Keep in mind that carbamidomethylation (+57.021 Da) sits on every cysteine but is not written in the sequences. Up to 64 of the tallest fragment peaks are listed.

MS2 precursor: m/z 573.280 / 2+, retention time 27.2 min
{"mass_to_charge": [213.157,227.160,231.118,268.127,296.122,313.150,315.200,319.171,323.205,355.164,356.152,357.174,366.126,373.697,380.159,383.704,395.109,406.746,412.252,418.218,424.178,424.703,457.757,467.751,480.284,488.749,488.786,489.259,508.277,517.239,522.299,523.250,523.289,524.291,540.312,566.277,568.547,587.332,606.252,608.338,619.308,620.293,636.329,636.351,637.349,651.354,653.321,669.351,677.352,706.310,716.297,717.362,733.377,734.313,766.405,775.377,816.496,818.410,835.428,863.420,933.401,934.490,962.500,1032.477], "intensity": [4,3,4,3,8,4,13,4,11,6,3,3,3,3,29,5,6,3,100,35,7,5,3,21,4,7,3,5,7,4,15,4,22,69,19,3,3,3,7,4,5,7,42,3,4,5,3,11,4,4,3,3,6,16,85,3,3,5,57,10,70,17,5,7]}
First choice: LVS[Phospho]PEQPPKA - firm
Explained intensity: 79% | Bonds covered: 7 of 9 | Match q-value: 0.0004 | From protein: Band 4.1-like protein 2 (EPB41L2, O43491) | Position in protein: 497-506 | Species: Homo sapiens | Neutral mass: 1144.545 Da
Annotated peaks:
315.20,y3
412.25,y4
540.31,y5
669.35,y6
766.41,y7
383.70,y7^2
933.40,y8
1032.48,y9
213.16,b2
380.16,b3
606.25,b5
734.31,b6
523.29,y5-17
651.35,y6-18
835.43,y8-98
418.22,y8-98^2
934.49,y9-98
467.75,y9-98^2
508.28,b5-98
636.33,b6-98
716.30,b6-18
733.38,b7-98
706.31,a6
524.29,p-98^2
323.21,int. PPK

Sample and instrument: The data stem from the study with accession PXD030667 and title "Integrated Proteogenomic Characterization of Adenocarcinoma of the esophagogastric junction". Source species: Homo sapiens. The digesting enzyme was trypsin. The data come from autoflex.